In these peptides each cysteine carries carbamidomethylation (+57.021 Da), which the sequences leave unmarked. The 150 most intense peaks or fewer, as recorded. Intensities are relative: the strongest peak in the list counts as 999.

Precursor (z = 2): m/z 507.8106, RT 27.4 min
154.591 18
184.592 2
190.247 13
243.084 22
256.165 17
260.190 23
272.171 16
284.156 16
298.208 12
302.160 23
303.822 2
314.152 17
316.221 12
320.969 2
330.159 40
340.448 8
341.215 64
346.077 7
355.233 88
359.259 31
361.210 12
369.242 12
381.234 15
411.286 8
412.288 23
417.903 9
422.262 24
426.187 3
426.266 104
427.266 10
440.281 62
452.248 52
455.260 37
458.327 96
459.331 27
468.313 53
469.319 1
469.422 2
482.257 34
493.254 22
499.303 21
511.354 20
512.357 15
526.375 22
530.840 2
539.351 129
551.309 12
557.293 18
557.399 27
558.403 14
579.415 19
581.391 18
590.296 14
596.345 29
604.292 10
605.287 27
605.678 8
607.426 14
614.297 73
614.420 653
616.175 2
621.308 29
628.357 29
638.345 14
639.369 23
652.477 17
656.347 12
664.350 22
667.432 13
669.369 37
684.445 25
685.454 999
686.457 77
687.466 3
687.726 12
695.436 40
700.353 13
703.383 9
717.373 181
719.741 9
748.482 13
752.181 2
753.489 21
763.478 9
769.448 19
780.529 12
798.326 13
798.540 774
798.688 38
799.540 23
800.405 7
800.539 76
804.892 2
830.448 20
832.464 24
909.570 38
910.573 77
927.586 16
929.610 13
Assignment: SELAGVVVIK
Chance of being right: 99%
Modifications: none | Precursor error: -5.4 ppm | Explained intensity: 64% | Protein match: 3-hydroxyisobutyryl-CoA hydrolase (PDIGIT_LOCUS14501, A0A9W4USK4) | Location: 102-111 | Taxon: Periconia digitata | Observed mass: 1013.607 Da | Residues the ladder does not order: V8-K10
Marked peaks:
m/z 685.454: y7
m/z 798.540: y8
m/z 614.420: y6
m/z 458.327: y4
m/z 355.233: internal-GVVV
m/z 910.573: y9-NH3
m/z 686.457: y7 13C
m/z 341.215: internal-LAGV
m/z 330.159: b3
m/z 909.570: y9-H2O
m/z 359.259: y3
m/z 557.399: y5
m/z 459.331: y4 13C
m/z 799.540: y8 13C
m/z 499.303: prec-NH3 2+
m/z 557.293: b6
m/z 256.165: internal-GVV
m/z 927.586: y9
m/z 638.345: b7-H2O
m/z 558.403: y5 13C
m/z 656.347: b7
m/z 298.208: internal-VVV
m/z 687.466: y7 13C2

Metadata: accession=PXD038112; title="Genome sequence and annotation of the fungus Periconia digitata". Sample origin: Periconia digitata. Recorded for this sample: strain: Y3 (CNCM I-4278); material: mycelium. Proteins were cut into peptides with trypsin. These spectra were measured on timsTOF Pro.